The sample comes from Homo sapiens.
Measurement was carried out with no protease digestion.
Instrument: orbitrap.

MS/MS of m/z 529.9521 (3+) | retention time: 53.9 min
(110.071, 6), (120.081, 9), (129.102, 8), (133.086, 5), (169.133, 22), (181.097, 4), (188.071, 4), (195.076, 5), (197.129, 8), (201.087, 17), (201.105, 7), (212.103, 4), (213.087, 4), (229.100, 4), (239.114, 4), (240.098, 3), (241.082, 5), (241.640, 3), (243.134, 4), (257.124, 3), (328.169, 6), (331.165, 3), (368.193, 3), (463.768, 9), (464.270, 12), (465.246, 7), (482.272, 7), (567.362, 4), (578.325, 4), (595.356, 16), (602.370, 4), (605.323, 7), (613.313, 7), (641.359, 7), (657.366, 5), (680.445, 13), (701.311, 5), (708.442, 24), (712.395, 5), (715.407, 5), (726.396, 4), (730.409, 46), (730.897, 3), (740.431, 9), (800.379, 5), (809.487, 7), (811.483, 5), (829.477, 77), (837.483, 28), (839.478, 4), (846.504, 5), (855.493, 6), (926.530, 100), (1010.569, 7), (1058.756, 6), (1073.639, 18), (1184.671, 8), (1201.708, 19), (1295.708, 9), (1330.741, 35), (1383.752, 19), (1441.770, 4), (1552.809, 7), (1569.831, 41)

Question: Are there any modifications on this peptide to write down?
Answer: No.

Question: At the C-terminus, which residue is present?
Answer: W, that is, tryptophan.

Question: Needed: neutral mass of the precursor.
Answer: The value is 1586.834 Da, the product of (m/z − 1.00728) and 3.

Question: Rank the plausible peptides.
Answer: QEEQARLKMRLW (high, 99%)

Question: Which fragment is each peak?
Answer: b2-H2O 240.098 | b2-NH3 241.082 | y4 605.323 | y10-NH3++ 657.366 | y6-NH3 829.477 | y6 846.504 | y8 1073.639 | y9-NH3 1184.671 | y9 1201.708 | y10 1330.741 | b11 1383.752 | y11-H2O 1441.770
Apparently also in the isolation window: MPVERILEA, charge 2, m/z 529.29; its peaks: b2 229.100 | b3 328.169 | b5 613.313 | b6 726.396 | y6 730.409 | b7 839.478 | y8 926.530